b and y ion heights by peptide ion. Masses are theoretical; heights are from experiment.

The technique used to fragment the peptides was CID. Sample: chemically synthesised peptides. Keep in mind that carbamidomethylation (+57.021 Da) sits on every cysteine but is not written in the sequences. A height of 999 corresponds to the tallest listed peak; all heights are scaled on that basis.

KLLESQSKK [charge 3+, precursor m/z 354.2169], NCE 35
138.108   4 y2++; 147.113   81 y1; 178.139   5 b3++;
242.186   40 b2; 242.660   40 b4++; 245.653   12 y4++;
275.208   23 y2; 286.176   25 b5++; 289.169   557 y5++;
350.205   4 b6++; 362.240   173 y3; 393.721   16 b7++;
410.232   381 y7++; 457.769   230 b8++; 466.774   999 y8++;
484.313   124 b4; 490.298   31 y4; 571.345   37 b5;
577.330   55 y5; 699.404   5 b6; 706.373   40 y6;
786.436   5 b7; 819.457   2 y7

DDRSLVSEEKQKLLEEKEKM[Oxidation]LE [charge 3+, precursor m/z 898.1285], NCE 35
261.145   23 y2; 268.641   3 y4++; 294.143   1 b5++;
333.162   6 y5++; 343.677   4 b6++; 387.162   63 b3;
387.193   63 b7++; 397.210   6 y6++; 408.180   91 y3;
474.194   39 b4; 516.236   24 b9++; 526.252   12 y8++;
536.275   130 y4; 580.283   49 b10++; 587.278   135 b5;
639.336   32 y10++; 644.312   254 b11++; 665.317   90 y5;
686.347   334 b6; 703.384   94 y11++; 708.360   458 b12++;
764.902   346 b13++; 767.413   198 y12++; 773.379   311 b7;
793.412   229 y6; 821.444   857 b14++; 831.461   187 y13++;
885.965   565 b15++; 902.421   239 b8; 922.455   256 y7;
950.487   463 b16++; 960.503   54 y15++; 1004.019   94 y16++;
1014.534   497 b17++; 1031.464   438 b9; 1051.498   304 y8;
1053.554   72 y17++; 1079.055   514 b18++; 1110.096   34 y18++;
1143.103   999 b19++; 1153.612   108 y19++; 1159.559   542 b10;
1164.582   391 y9; 1216.620   30 b20++; 1231.662   9 y20++;
1277.666   255 y10; 1287.618   80 b11; 1405.761   89 y11;
1415.713   40 b12; 1528.797   9 b13; 1533.819   17 y12;
1641.881   11 b14; 1770.923   12 b15; 1899.966   8 b16

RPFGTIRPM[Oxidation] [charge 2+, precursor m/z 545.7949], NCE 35
166.053   189 y1; 229.629   3 b4++; 254.161   106 b2;
263.106   429 y2; 280.153   10 b5++; 317.173   8 y5++;
345.684   8 y6++; 401.230   227 b3; 414.746   999 b7++;
419.207   50 y3; 419.218   50 y7++; 458.251   109 b4;
463.272   432 b8++; 467.744   173 y8++; 532.291   62 y4;
559.299   44 b5; 633.339   29 y5; 672.383   204 b6;
690.360   100 y6; 828.484   119 b7; 837.429   107 y7;
925.537   168 b8; 934.482   744 y8

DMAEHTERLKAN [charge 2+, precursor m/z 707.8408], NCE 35
204.098   2 y2; 247.075   40 b2; 318.112   37 b3;
332.193   32 y3; 343.134   4 b6++; 407.655   1 b7++;
416.238   3 y7++; 445.277   27 y4; 447.154   39 b4;
484.767   142 y8++; 485.706   49 b8++; 542.248   66 b9++;
549.289   98 y9++; 584.213   181 b5; 584.807   176 y10++;
601.378   94 y5; 606.296   999 b10++; 641.814   695 b11++;
650.327   382 y11++; 685.261   90 b6; 730.421   77 y6;
814.304   159 b7; 831.468   206 y7; 968.527   167 y8;
970.405   84 b8; 1083.489   122 b9; 1097.570   31 y9;
1168.607   19 y10; 1211.584   25 b10; 1282.621   2 b11;
1299.647   1 y11

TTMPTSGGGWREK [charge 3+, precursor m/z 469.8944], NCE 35
147.113   2 y1; 203.103   87 b2; 334.143   12 b3;
338.182   1 y5++; 366.693   1 y6++; 395.204   3 y7++;
431.196   3 b4; 432.257   1 y3; 489.244   5 y9++;
532.244   1 b5; 537.770   645 y10++; 566.764   6 b11++;
603.290   999 y11++; 618.336   3 y4; 619.276   4 b6;
631.285   5 b12++; 653.814   59 y12++; 675.357   1 y5;
676.297   3 b7; 732.379   1 y6; 733.319   2 b8;
789.400   1 y7; 790.340   3 b9; 976.419   1 b10

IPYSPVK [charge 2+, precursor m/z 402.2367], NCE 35
147.113   10 y1; 211.144   54 b2; 246.181   1 y2;
297.168   13 y5++; 343.234   9 y3; 345.695   999 y6++;
374.207   9 b3; 430.266   14 y4; 461.239   2 b4;
558.292   1 b5; 593.329   234 y5; 657.361   34 b6;
690.382   359 y6

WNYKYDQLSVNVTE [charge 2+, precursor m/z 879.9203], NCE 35
249.108   66 y2; 301.130   112 b2; 348.177   40 y3;
462.219   224 y4; 464.193   90 b3; 499.722   8 b7++;
556.264   7 b8++; 561.288   82 y5; 592.288   96 b4;
599.780   20 b9++; 648.320   324 y6; 648.328   324 y11++;
649.314   90 b10++; 706.336   213 b11++; 729.859   100 y12++;
755.870   888 b12++; 761.404   185 y7; 806.394   369 b13++;
870.378   388 b6; 889.463   39 y8; 998.437   311 b7;
1004.490   56 y9; 1111.521   999 b8; 1167.553   101 y10;
1198.553   294 b9; 1295.648   93 y11; 1297.621   832 b10;
1411.664   168 b11; 1458.711   137 y12; 1510.733   366 b12;
1572.754   7 y13; 1611.780   5 b13

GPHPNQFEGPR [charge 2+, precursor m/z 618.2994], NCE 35
272.172   3 y2; 292.140   92 b3; 303.156   5 y5++;
329.193   57 y3; 389.193   3 b4; 454.206   4 b8++;
458.236   6 y4; 472.733   125 y8++; 503.236   6 b5;
531.244   2 b10++; 541.262   999 y9++; 589.789   9 y10++;
605.304   10 y5; 631.295   5 b6; 733.363   14 y6;
778.363   4 b7; 847.406   67 y7; 907.406   53 b8;
944.458   432 y8; 964.427   5 b9; 1061.480   3 b10;
1081.517   21 y9

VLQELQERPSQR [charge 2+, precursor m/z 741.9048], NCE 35
213.160   21 b2; 303.178   30 y2; 341.218   69 b3;
390.210   34 y3; 450.736   51 y7++; 470.261   264 b4;
487.262   999 y4; 507.278   638 y8++; 547.304   9 b9++;
571.799   103 y9++; 583.345   253 b5; 635.829   119 y10++;
643.363   555 y5; 654.849   13 b11++; 692.371   143 y11++;
711.404   148 b6; 772.406   38 y6; 840.446   248 b7;
900.465   27 y7; 996.547   935 b8; 1013.549   23 y8;
1093.600   12 b9; 1142.591   29 y9; 1180.632   51 b10;
1270.650   7 y10; 1308.691   320 b11; 1383.734   1 y11

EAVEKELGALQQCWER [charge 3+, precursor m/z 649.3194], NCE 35
201.087   23 b2; 245.624   2 y3++; 279.150   1 b5++;
300.155   23 b3; 304.162   174 y2; 325.639   41 y4++;
389.669   190 y5++; 400.213   24 b7++; 428.724   16 b8++;
429.198   25 b4; 453.698   517 y6++; 464.243   65 b9++;
490.241   290 y3; 510.240   576 y7++; 520.785   192 b10++;
545.759   143 y8++; 557.293   61 b5; 574.269   437 y9++;
584.814   256 b11++; 630.811   220 y10++; 648.843   5 b12++;
650.271   3 y4; 686.336   29 b6; 695.333   27 y11++;
728.859   121 b13++; 759.380   125 y12++; 778.330   999 y5;
799.420   103 b7; 821.898   81 b14++; 823.901   197 y13++;
856.441   41 b8; 873.436   231 y14++; 886.420   215 b15++;
906.389   653 y6; 927.478   144 b9; 1019.473   88 y7;
1040.562   87 b10; 1090.510   9 y8; 1147.531   21 y9;
1168.621   37 b11; 1296.679   4 b12

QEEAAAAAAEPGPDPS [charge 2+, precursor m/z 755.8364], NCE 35
258.108   4 b2; 318.130   8 y3; 387.151   23 b3;
415.182   14 y4; 458.188   34 b4; 472.204   33 y5;
529.225   49 b5; 569.257   999 y6; 600.262   144 b6;
671.299   740 b7; 698.299   562 y7; 742.337   249 b8;
769.336   192 y8; 813.374   598 b9; 840.373   973 y9;
911.411   229 y10; 942.416   782 b10; 982.448   88 y11;
1039.469   15 b11; 1053.485   36 y12; 1096.491   13 b12;
1124.522   42 y13; 1193.543   10 b13; 1253.564   1 y14;
1308.570   57 b14; 1405.623   1 b15

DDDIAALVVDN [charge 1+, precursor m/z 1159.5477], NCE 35
346.088   2 b3; 459.172   8 b4; 530.209   21 b5;
559.309   31 y5; 601.246   77 b6; 630.346   33 y6;
701.383   58 y7; 714.330   417 b7; 813.399   999 b8;
814.467   37 y8; 912.467   718 b9; 929.494   20 y9;
1027.494   380 b10; 1044.521   3 y10

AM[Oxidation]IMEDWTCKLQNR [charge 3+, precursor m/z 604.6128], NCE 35
175.119   1 y1; 209.114   1 y3++; 219.080   76 b2;
289.162   5 y2; 332.164   56 b3; 409.719   7 y6++;
417.220   15 y3; 460.243   12 y7++; 463.204   15 b4;
530.305   15 y4; 553.282   48 y8++; 592.247   10 b5;
610.796   8 y9++; 641.767   3 b10++; 658.399   4 y5;
675.317   138 y10++; 707.274   20 b6; 740.837   480 y11++;
762.338   3 b12++; 797.379   999 y12++; 818.430   6 y6;
819.360   5 b13++; 870.897   4 y13++; 893.353   4 b7;
919.478   4 y7; 994.401   2 b8; 1105.557   2 y8;
1154.432   2 b9; 1220.584   1 y9; 1282.526   1 b10;
1395.611   1 b11

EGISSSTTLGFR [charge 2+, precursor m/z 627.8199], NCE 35
187.071   45 b2; 300.155   156 b3; 322.187   195 y2;
379.209   999 y3; 387.187   58 b4; 474.219   71 b5;
478.246   18 y9++; 492.293   330 y4; 561.251   59 b6;
593.341   302 y5; 662.299   23 b7; 694.388   216 y6;
763.347   45 b8; 781.420   361 y7; 868.452   258 y8;
876.431   85 b9; 933.452   27 b10; 955.484   390 y9;
1068.568   5 y10; 1080.521   10 b11